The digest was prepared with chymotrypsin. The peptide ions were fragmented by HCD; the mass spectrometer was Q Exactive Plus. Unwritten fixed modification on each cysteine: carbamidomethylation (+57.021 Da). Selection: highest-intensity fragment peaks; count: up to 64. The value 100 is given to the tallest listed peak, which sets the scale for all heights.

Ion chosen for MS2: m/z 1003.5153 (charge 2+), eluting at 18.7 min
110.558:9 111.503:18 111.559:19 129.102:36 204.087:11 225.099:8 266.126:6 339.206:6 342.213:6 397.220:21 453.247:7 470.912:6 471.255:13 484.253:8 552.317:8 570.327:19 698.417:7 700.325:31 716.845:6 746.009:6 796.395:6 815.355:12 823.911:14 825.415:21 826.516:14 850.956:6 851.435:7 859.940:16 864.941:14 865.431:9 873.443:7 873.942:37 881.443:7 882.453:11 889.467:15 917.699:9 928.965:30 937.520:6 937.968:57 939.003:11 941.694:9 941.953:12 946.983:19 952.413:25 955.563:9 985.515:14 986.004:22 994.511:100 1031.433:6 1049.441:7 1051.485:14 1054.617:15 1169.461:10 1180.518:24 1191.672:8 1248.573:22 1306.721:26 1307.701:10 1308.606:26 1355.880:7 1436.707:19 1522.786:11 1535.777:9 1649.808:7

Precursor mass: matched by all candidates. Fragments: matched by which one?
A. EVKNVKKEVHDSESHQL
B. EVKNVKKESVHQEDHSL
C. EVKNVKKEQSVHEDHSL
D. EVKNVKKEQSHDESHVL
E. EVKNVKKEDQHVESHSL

Select A (EVKNVKKEVHDSESHQL). Matched b and y ions: 25 for A, 15 for B, 15 for C, 16 for D and 15 for E.

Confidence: high
Explained peaks: 225.10 internal SH | 266.13 internal HQ | 339.21 b_3-H2O | 342.21 internal VKN | 397.22 y_3 | 453.25 b_4-H2O | 471.26 b_4 | 484.25 y_4 | 552.32 b_5-H2O | 570.33 b_5 | 698.42 b_6 | 700.33 y_6 | 796.40 b_14-H2O^2 | 815.36 y_7 | 825.42 y_14^2 | 826.52 b_7 | 864.94 b_15-H2O^2 | 865.43 b_15-NH3^2 | 873.94 b_15^2 | 889.47 y_15^2 | 928.97 b_16-H2O^2 | 937.97 b_16^2 | 939.00 y_16^2 | 952.41 y_8 | 955.56 b_8 | 994.51 parent-H2O^2 | 1051.49 y_9 | 1054.62 b_9 | 1180.52 y_10 | 1191.67 b_10 | 1306.72 b_11 | 1308.61 y_11 | 1436.71 y_12 | 1522.79 b_13 | 1535.78 y_13 | 1649.81 y_14